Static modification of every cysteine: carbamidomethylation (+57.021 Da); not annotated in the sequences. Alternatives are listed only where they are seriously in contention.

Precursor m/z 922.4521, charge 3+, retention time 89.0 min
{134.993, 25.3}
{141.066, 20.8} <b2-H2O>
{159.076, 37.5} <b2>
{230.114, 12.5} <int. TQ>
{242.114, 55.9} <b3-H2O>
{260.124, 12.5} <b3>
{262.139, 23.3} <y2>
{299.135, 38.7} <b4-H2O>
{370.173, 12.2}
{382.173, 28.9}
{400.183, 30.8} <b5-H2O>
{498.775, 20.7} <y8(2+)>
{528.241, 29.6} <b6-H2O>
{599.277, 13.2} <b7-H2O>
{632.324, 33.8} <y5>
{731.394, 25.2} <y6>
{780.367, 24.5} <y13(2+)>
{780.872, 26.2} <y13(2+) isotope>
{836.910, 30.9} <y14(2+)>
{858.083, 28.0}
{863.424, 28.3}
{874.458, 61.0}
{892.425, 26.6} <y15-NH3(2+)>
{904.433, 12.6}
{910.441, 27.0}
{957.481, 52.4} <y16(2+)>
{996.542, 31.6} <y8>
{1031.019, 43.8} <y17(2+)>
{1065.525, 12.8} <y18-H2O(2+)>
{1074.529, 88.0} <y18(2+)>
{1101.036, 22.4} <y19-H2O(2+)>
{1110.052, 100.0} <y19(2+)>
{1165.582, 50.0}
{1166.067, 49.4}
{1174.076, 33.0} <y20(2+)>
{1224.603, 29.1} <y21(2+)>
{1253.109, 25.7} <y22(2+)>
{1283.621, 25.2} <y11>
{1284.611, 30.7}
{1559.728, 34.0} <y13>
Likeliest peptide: GTTGTQASFLQLFEGDDHKVEQLDK isolated at M+1
Chance of being right: 90%
Mods: none | Elemental formula: C120H186N32O43 | Monoisotopic mass: 2763.3352 Da | Bond coverage: 15 of 24 | Source protein: Adenylosuccinate lyase (ADSL, P30566) | Residues: 200-224 | Organism: Homo sapiens | Order not fixed by the main ion series: G1-T2, L10-Q11, F13-E14, G15-D17, H18-K19, E21-L23, D24-K25

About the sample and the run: Origin (species): Homo sapiens. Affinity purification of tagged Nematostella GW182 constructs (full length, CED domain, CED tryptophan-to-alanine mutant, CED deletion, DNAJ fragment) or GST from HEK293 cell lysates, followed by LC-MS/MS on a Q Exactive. Sample conditions: strain: HEK293; material: cells; method: affinity purification LC-MS/MS, Q Exactive. Proteins were subjected to digestion with trypsin. Precursors were fragmented using HCD.